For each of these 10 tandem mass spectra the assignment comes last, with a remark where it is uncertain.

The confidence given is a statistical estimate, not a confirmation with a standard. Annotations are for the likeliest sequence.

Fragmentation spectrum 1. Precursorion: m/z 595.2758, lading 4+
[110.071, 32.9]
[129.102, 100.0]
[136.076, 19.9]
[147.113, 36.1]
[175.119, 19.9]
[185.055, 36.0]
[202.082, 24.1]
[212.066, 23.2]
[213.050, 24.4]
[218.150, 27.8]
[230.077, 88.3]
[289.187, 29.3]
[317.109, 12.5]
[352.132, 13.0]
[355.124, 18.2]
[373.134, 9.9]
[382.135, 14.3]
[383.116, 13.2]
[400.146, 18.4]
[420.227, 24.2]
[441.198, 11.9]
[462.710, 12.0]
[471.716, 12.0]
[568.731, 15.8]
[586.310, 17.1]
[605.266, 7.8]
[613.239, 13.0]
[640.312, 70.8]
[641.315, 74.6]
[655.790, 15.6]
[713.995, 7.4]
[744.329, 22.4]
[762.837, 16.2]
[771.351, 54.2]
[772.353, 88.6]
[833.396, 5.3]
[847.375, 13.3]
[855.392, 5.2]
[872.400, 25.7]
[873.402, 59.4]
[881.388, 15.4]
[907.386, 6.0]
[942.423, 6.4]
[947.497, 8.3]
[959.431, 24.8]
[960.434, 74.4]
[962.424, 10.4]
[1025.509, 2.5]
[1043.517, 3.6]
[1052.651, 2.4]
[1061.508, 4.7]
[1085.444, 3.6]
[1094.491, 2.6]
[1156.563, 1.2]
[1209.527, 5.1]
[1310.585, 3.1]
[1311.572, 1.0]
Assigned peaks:
175.119  y1 +R
744.329  y5
881.388  y6 +H
441.198  y6(2+)
1094.491  y8 +NV
1209.527  y9 +N[Deamidated]
605.266  y9(2+)
655.790  y10(2+) +T
762.837  y12(2+) +DV
713.995  y17(3+)
613.239  b5
110.071  imm(H)
136.076  imm(Y)
Proposed peptide: THMQDLKDVTN[Deamidated]NVHYENYR [65%]; or THMQDLKDVTNN[Deamidated]VHYENYR [20%]
Measured neutral mass: 2377.074 Da

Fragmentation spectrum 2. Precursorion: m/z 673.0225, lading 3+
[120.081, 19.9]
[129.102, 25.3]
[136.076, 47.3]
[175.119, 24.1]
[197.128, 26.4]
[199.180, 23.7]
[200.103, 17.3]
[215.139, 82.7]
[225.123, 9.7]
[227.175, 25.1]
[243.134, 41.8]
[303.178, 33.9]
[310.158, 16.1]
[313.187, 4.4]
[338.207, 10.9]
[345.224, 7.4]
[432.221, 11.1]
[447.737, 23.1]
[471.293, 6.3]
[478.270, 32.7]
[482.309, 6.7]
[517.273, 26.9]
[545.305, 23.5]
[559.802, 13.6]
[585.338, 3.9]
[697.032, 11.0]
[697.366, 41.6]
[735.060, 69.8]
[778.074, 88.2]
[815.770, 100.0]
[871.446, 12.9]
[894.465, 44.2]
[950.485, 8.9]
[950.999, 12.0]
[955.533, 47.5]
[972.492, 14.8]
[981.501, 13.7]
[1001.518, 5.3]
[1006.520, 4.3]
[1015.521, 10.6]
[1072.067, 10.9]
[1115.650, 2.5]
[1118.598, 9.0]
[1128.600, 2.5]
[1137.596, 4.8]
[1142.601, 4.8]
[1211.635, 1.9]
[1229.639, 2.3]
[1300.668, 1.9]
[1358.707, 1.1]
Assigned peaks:
471.293  y4
585.338  y5 +N
894.465  y8 +PPD
447.737  y8(2+)
981.501  y9 +S
1137.596  y11 +GV
1300.668  y12 +Y
200.103  b2 +AQ
313.187  b3 +I
129.102  y1-18
136.076  imm(Y)
Proposed peptide: AQIAGYLYGVSPPDNPQVK [75%]; or something else [25%]
Measured neutral mass: 2016.046 Da

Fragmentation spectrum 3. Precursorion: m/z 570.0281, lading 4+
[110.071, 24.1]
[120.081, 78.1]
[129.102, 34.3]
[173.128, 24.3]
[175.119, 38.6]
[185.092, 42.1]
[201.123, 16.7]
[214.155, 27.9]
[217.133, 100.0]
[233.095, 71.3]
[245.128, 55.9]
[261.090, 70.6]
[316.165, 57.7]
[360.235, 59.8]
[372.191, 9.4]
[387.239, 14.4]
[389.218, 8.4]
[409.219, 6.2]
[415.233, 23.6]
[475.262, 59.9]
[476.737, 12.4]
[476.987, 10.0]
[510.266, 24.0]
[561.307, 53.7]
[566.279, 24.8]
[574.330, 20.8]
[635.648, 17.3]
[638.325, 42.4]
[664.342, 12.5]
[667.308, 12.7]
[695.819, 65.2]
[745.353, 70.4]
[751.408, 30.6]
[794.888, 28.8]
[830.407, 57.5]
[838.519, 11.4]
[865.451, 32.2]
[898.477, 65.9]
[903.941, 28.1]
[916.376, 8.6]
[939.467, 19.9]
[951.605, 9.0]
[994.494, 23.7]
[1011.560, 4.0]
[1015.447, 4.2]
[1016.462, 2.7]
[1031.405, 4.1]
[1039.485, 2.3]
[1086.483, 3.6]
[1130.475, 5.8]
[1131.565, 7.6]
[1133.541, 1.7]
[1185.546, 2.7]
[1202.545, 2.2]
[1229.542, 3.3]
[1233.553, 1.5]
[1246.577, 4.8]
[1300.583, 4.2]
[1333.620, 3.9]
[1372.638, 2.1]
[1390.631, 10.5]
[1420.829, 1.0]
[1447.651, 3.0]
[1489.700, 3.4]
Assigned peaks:
175.119  y1 +R
360.235  y3 +GK
475.262  y4 +N[Deamidated]
574.330  y5 +V
865.451  y7 +YQ
994.494  y8 +E
566.279  y9(2+) +H
1246.577  y10 +D
1333.620  y11 +S
667.308  y11(2+)
1390.631  y12 +G
695.819  y12(2+)
1489.700  y13 +V
745.353  y13(2+)
794.888  y14(2+) +V
830.407  y15(2+) +A
903.941  y16(2+) +F
476.737  y17(4+) +P
261.090  b2 +EM
1229.542  y10-17
233.095  a2
217.133  int PF-28
245.128  int PF
316.165  int PFA
415.233  int PFAV
110.071  imm(H)
120.081  imm(F)
476.987  y17(4+) M+1
Proposed peptide: EMIPFAVVGSDHEYQVN[Deamidated]GKR [99%]
Modified residues: deamidation on N17
Monoisotopic mass: 2276.0896 Da
Measured neutral mass: 2276.083 Da

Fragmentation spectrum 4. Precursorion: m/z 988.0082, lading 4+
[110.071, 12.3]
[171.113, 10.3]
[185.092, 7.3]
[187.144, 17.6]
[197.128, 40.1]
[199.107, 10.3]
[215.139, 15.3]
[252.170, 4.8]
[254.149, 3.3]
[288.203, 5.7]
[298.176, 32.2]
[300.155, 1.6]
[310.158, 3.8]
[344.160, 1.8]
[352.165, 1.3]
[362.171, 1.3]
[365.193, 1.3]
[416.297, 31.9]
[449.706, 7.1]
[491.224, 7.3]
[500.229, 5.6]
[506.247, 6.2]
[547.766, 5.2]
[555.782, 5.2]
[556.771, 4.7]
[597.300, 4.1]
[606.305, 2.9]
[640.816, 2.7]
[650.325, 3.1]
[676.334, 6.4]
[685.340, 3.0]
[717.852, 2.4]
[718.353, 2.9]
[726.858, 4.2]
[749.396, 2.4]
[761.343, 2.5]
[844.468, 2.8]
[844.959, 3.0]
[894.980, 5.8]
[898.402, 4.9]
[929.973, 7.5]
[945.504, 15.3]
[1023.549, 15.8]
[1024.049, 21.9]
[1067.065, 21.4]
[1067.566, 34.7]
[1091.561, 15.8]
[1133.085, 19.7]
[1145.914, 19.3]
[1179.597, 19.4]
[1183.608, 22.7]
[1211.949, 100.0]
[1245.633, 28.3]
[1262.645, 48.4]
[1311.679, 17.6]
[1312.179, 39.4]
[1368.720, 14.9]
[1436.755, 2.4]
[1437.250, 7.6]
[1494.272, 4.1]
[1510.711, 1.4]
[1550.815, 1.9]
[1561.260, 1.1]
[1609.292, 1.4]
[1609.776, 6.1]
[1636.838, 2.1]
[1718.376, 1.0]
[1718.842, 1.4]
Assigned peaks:
416.297  y3 +LRK
844.959  y14(2+)
1024.049  y18(2+)
1067.566  y19(2+) +S
1133.085  y20(2+) +M
1183.608  y21(2+) +T
1262.645  y23(2+) +SA
1312.179  y24(2+) +V
1368.720  y25(2+) +L
1437.250  y26(2+) +H
1494.272  y27(2+) +N
1550.815  y28(2+) +L
1636.838  y30(2+) +GD
1091.561  y30(3+)
1718.376  y31(2+) +Y
1145.914  y31(3+)
1179.597  y32(3+) +T
1211.949  y33(3+) +P
1245.633  y34(3+) +T
215.139  b2 +LT
197.128  b2-18
298.176  b3-18
187.144  a2
171.113  int TP-28
199.107  int TP
300.155  int TTP
344.160  int PTY-18
362.171  int PTY
365.193  int LNH
110.071  imm(H)
Proposed peptide: LTTPTYGDLNHLVSATMSGVTTC[Carbamidomethyl]LRFPGQLN[Deamidated]ADLRK [25%]; or LTTPTYGDLNHLVSATMSGVTTC[Carbamidomethyl]LRFPGQ[Deamidated]LNADLRK [10%]; or something else [65%]
Measured neutral mass: 3948.004 Da

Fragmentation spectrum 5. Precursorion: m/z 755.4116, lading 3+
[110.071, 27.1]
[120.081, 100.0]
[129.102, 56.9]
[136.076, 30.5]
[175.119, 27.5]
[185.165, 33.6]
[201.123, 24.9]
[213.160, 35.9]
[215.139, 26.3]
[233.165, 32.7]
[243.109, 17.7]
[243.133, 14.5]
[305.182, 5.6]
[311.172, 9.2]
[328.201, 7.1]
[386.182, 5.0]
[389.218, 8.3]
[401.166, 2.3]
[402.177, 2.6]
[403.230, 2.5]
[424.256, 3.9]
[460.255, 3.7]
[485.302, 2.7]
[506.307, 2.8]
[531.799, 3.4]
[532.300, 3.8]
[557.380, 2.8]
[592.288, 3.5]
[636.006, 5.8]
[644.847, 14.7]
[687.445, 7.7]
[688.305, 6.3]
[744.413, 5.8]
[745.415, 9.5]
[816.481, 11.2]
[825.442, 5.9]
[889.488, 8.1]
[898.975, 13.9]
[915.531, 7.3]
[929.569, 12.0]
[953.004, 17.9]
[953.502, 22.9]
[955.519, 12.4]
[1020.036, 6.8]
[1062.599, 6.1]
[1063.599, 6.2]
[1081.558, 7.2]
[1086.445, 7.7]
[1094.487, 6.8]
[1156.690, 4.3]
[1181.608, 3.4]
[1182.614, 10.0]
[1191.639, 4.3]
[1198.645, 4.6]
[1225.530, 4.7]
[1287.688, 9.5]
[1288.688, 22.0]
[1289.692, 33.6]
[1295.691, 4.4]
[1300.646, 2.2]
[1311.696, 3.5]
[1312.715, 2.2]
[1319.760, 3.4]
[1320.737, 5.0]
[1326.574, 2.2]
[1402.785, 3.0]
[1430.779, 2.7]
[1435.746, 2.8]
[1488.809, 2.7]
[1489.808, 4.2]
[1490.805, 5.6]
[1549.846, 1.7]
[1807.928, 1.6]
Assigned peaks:
687.445  y6
816.481  y7 +E
929.569  y8 +L
1156.690  y10 +NI
1319.760  y11 +Y
1549.846  y13 +TQ[Deamidated]
1807.928  y16 +GNS
953.004  y17(2+) +P
213.160  b2 +VL
129.102  y1-18
1430.779  y12-18
185.165  a2
120.081  imm(F)
136.076  imm(Y)
953.502  y17(2+) M+1
Proposed peptide: VLFPGNSTQ[Deamidated]YNILEGLEKLK [45%]; or VLFPGN[Deamidated]STQYNILEGLEKLK [30%]; or VLFPGNSTQYN[Deamidated]ILEGLEKLK [10%]; or something else [15%]
Measured neutral mass: 2263.213 Da

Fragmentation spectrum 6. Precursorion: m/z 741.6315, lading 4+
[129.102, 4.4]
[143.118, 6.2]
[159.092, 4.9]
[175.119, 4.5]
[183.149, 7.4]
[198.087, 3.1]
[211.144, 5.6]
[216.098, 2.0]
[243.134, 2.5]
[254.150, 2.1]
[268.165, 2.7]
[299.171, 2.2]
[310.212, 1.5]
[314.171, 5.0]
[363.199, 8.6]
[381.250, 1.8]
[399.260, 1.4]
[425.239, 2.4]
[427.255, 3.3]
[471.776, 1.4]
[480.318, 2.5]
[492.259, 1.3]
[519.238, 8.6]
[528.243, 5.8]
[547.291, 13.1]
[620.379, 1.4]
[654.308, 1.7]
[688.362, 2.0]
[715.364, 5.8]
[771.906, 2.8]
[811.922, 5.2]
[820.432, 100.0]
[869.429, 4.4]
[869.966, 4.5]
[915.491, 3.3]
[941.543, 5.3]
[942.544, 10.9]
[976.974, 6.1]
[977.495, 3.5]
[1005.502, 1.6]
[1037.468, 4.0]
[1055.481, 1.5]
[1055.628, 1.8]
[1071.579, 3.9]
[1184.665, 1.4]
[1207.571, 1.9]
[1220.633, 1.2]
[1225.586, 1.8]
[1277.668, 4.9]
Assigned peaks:
175.119  y1 +R
363.199  y3 +TS
688.362  y6 +PID
715.364  y11(2+)
771.906  y12(2+) +I
820.432  y13(2+) +P
547.291  y13(3+)
869.966  y14(2+) +V
268.165  b3 +GLP
381.250  b4 +L
480.318  b5 +V
1225.586  b12
811.922  y13-17(2+)
1207.571  b12-18
143.118  a2
183.149  int LP-28
198.087  int NT-18
211.144  int LP
216.098  int NT
310.212  int PLV
425.239  int PLVD
159.092  imm(W)
Proposed peptide: GLPLVDDGGWNTVPISK[Biotin]GSRPIDTSR [40%]; or something else [60%]
Measured neutral mass: 2962.497 Da

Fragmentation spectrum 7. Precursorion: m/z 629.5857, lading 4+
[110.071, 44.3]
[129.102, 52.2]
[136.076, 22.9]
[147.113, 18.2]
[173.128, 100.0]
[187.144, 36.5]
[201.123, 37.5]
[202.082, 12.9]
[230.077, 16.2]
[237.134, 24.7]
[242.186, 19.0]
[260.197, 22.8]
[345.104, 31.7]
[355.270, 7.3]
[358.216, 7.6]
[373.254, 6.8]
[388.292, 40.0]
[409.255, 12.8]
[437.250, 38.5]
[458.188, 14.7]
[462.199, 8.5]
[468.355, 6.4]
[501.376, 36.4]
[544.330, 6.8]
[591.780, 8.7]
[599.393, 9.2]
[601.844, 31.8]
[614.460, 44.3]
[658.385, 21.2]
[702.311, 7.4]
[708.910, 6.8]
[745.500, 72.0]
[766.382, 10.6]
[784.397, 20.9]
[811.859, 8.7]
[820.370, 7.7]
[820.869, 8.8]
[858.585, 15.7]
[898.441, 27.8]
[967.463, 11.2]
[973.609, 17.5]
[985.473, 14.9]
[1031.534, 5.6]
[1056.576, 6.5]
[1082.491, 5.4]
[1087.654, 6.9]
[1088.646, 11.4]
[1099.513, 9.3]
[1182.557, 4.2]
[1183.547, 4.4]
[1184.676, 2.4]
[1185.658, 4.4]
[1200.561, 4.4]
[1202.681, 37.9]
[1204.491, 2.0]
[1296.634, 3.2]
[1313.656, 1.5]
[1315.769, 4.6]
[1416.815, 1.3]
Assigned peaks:
147.113  y1 +K
260.197  y2 +L
388.292  y3 +K
501.376  y4 +I
614.460  y5 +L
745.500  y6 +M
373.254  y6(2+)
858.585  y7 +I
973.609  y8 +D
1087.654  y9 +N
544.330  y9(2+)
1202.681  y10 +N[Deamidated]
601.844  y10(2+)
1315.769  y11 +L
658.385  y11(2+)
1416.815  y12 +T
708.910  y12(2+)
201.123  b2 +SI
437.250  b4 +VH
784.397  b7 +PSY
898.441  b8 +N
985.473  b9 +S
1099.513  b10 +N
1200.561  b11 +T
1313.656  b12 +L
129.102  y1-18
242.186  y2-18
1184.676  y10-18
1185.658  y10-17
1031.534  y18-17(2+)
766.382  b7-18
967.463  b9-18
1082.491  b10-17
1182.557  b11-18
1183.547  b11-17
591.780  b11-18(2+)
820.370  b15-18(2+)
820.869  b15-17(2+)
173.128  a2
409.255  a4
202.082  int NS
230.077  int N[Deamidated]N
237.134  int VH
345.104  int N[Deamidated]ND
355.270  int LIK
358.216  int IML
458.188  int LN[Deamidated]ND
462.199  int PSYN
468.355  int LIKL
110.071  imm(H)
136.076  imm(Y)
Proposed peptide: SIVHPSYNSNTLN[Deamidated]NDIMLIKLK [95%]
Modified residues: deamidation on N13
Monoisotopic mass: 2514.3152 Da
Measured neutral mass: 2514.314 Da

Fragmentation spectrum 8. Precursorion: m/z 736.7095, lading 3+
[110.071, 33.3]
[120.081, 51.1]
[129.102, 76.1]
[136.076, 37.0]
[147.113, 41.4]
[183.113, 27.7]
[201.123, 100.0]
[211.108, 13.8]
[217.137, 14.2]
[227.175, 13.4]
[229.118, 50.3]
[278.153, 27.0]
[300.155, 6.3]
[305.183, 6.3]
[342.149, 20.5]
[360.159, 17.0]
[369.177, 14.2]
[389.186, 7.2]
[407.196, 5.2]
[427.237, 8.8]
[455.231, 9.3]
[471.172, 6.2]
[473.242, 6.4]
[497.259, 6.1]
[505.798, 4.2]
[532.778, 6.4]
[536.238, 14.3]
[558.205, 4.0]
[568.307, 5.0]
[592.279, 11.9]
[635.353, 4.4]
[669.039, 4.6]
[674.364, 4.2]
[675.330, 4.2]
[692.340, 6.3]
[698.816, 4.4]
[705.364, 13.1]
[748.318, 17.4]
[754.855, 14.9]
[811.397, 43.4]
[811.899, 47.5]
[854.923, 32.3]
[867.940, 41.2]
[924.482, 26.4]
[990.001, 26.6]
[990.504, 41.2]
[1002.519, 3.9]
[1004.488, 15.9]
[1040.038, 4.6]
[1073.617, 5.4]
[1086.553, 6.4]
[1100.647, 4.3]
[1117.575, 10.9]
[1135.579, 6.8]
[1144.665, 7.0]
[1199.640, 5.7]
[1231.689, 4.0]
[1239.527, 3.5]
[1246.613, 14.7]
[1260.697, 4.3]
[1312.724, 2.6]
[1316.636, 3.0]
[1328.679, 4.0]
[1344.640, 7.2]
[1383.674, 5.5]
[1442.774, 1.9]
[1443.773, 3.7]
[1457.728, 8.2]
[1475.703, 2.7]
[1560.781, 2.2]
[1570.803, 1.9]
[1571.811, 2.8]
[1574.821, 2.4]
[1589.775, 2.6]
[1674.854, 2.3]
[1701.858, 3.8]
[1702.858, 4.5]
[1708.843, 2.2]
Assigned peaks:
147.113  y1 +K
278.153  y2 +M
407.196  y3 +E
536.238  y4 +E
748.318  y6 +PD
1239.527  y10
754.855  y12(2+) +IR
811.397  y13(2+) +L
867.940  y14(2+) +I
924.482  y15(2+) +L
990.001  y16(2+) +M
229.118  b2 +EV
360.159  b3 +M
473.242  b4 +L
129.102  y1-18
389.186  y3-18
211.108  b2-18
342.149  b3-18
455.231  b4-18
1442.774  b12-17
201.123  a2
227.175  int LI
471.172  int PDEE
120.081  imm(F)
811.899  y13(2+) M+1
990.504  y16(2+) M+1
1443.773  b12-17 M+1
Proposed peptide: EVMLILIREFQSPDEEMK selected as M+1 [99%]
Modified residues: none
Monoisotopic mass: 2206.1014 Da
Measured neutral mass: 2207.107 Da (M+1 peak)

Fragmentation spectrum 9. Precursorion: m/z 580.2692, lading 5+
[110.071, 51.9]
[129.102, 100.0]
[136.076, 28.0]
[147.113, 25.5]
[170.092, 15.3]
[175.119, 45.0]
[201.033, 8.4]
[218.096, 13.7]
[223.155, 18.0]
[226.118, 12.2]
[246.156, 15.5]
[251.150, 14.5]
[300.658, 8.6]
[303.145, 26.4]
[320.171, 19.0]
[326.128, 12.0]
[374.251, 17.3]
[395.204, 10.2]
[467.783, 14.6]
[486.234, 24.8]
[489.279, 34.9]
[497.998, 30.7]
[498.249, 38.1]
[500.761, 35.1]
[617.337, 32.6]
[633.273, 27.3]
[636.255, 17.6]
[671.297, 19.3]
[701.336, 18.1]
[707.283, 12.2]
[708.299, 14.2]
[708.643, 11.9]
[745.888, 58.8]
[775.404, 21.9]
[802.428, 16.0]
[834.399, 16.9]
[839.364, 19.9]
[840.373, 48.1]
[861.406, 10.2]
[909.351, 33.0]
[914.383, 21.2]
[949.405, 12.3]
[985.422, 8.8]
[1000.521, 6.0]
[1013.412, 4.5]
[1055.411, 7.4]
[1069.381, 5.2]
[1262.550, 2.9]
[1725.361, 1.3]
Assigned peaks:
175.119  y1 +R
246.156  y2 +A
374.251  y3 +K
489.279  y4 +D
617.337  y5 +Q
775.404  y7 +SA
1000.521  y9 +PQ
500.761  y9(2+)
201.033  b2 +C[Pyro-carbamidomethyl]G
636.255  b7
909.351  b10 +ASD
1069.381  b11 +C[Carbamidomethyl]
949.405  b18(2+)
633.273  b18(3+)
1262.550  b24(2+)
300.658  y5-17(2+)
110.071  imm(H)
Proposed peptide: C[Pyro-carbamidomethyl]GGAGHIASDC[Carbamidomethyl]KFQRPGDPQSAQDKAR [35%]; or something else [65%]
Measured neutral mass: 2896.310 Da

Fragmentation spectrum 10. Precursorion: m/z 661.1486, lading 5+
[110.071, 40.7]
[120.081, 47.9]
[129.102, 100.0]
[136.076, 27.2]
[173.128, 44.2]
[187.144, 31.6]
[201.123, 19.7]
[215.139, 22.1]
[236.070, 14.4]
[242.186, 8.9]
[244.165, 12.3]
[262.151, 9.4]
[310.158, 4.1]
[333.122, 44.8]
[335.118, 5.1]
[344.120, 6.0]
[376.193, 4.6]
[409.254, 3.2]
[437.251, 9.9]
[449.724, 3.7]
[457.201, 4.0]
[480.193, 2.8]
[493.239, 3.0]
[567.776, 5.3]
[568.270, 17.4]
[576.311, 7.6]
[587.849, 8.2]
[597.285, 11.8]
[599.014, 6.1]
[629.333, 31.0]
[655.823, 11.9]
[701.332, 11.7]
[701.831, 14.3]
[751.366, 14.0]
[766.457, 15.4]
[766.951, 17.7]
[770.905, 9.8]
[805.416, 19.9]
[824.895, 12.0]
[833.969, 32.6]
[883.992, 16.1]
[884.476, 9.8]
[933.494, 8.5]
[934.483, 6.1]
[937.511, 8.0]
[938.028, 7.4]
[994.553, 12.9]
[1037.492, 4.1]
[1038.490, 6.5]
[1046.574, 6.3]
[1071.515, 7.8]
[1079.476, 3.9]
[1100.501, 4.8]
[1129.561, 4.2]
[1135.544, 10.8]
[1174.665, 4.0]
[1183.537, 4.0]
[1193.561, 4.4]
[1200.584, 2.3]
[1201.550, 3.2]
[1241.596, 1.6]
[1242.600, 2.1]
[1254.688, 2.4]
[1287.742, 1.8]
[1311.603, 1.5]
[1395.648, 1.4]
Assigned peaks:
262.151  y2 +SR
376.193  y3 +N
576.311  y5 +SL
805.416  y8 +SAA
587.849  y11(2+) +KLK
766.457  y14(2+) +MLI
994.553  y18(2+)
201.123  b2 +SI
437.251  b4 +VH
449.724  b8(2+)
493.239  b9(2+) +S
1100.501  b10 +N[Deamidated]
1201.550  b11 +T
629.333  y6-18
1183.537  b11-18
173.128  a2
409.254  a4
344.120  int NND
457.201  int LNND
110.071  imm(H)
136.076  imm(Y)
766.951  y14(2+) M+1
Proposed peptide: SIVHPSYNSN[Deamidated]TLNNDIMLIKLKSAASLNSR [90%]; or SIVHPSYN[Deamidated]SNTLNNDIMLIKLKSAASLNSR [5%]
Modified residues: deamidation on N10
Monoisotopic mass: 3300.7136 Da
Measured neutral mass: 3300.707 Da

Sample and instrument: This sample is of Homo sapiens origin. The study asks how cells balance plasma membrane budding and late endosome fusion in extracellular vesicle release, following up a CRISPRa screen that identified MARCKSL1 as a regulator of CD63 surface display. These runs are gel bands from TurboID proximity biotinylation pull-downs used to find MARCKSL1 interaction partners in human cells. The peptides come from proteins digested with trypsin. Which fragmentation method? HCD.